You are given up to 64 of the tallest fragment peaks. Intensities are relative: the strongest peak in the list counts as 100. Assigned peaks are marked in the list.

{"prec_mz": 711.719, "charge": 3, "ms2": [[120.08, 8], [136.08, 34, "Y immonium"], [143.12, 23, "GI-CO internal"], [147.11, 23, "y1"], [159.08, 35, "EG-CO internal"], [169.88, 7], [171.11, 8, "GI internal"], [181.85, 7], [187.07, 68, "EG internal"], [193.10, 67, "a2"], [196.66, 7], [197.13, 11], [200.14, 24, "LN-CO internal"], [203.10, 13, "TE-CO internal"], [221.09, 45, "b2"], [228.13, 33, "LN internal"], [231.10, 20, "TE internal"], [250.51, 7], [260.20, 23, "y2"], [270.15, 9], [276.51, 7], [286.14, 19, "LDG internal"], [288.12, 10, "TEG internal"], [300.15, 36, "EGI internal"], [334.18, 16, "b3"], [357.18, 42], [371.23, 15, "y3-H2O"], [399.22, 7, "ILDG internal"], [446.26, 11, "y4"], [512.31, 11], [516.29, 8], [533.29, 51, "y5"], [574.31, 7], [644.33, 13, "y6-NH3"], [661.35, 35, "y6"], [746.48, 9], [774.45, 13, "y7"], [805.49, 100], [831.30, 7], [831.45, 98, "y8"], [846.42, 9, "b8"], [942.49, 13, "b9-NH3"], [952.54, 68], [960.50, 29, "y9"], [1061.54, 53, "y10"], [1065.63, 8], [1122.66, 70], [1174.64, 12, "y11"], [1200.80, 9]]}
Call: GYLNILDGILTEGIQSGEIK
Estimated confidence: possible, 50%
Runners-up: GYLNILDGILTEGIQSGELK (possible, 50%)
These differ only by I and L, which have the same mass.
Measured neutral mass: 2132.135 Da

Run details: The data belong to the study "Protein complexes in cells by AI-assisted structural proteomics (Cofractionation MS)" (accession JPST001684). Taxonomy: Bacillus subtilis subsp. subtilis str. 168. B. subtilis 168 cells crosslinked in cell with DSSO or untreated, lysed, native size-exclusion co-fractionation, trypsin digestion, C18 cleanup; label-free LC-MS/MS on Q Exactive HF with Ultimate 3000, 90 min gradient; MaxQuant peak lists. Experimental condition: strain: 168. Protease used: trypsin.